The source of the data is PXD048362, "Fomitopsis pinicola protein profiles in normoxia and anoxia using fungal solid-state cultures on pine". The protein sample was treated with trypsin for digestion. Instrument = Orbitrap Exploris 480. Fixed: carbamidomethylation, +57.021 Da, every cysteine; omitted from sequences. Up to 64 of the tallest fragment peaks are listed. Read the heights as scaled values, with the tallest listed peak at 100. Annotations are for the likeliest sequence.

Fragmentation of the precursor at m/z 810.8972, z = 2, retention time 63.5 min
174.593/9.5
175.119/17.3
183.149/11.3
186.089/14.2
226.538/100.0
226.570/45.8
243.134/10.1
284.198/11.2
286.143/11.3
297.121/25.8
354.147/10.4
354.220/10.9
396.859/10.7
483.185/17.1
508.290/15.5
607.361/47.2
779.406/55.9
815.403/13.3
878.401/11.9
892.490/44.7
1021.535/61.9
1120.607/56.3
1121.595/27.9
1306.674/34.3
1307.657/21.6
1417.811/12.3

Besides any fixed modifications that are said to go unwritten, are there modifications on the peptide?
No, nothing to report.

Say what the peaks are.
175.119	y_1
186.089	int(GQ)
243.134	int(EI)
286.143	int(GEV)
297.121	b_3-H2O
354.147	b_4-H2O
483.185	b_5-H2O
508.290	y_4
607.361	y_5
779.406	y_7
892.490	y_8
1021.535	y_9
1120.607	y_10
1306.674	y_12

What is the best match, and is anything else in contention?
EGQGEVEIGDVGYLR, probability 99%